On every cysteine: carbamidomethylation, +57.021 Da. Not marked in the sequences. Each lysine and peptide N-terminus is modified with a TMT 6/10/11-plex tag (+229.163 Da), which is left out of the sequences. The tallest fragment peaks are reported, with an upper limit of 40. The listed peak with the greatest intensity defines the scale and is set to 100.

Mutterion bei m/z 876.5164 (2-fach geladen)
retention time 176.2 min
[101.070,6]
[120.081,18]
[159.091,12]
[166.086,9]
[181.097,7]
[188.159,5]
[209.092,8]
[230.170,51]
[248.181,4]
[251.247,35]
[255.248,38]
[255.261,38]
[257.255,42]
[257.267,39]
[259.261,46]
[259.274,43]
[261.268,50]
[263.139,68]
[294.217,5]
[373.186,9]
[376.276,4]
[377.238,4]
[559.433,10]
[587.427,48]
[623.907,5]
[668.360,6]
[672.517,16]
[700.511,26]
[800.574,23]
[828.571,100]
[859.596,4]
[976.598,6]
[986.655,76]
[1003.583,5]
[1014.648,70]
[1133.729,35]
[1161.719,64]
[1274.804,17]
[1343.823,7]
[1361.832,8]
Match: KIQWFLSQPF (high)
Molecular formula: C81[13C]8H132N16[15N]2O18 | Precursor error: +0.4 ppm | Share of listed intensity explained: 60% | Termini: one end was not made by the enzyme | Order taken from the database: none
Fragment assignments:
m/z 166.086: y1
m/z 263.139: y2
m/z 587.427: b1
m/z 700.511: b2
m/z 828.571: b3
m/z 1014.648: b4
m/z 1161.719: b5
m/z 1274.804: b6
m/z 1361.832: b7
m/z 373.186: y3-H2O
m/z 1343.823: b7-H2O
m/z 559.433: a1
m/z 672.517: a2
m/z 800.574: a3
m/z 986.655: a4
m/z 101.070: immonium Q
m/z 120.081: immonium F
m/z 159.091: immonium W
m/z 230.170: intact tag

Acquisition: Origin (species): Mytilus galloprovincialis. Conditions of this sample: material: oocytes; multiplexed conditions: seawater control, DMSO 1.5 M, ethylene glycol 1.5 M, each cryoprotectant with flash freezing or monitored slow freezing; fraction: 8. Digestion enzyme: trypsin. The peptides were measured on LTQ Orbitrap Elite.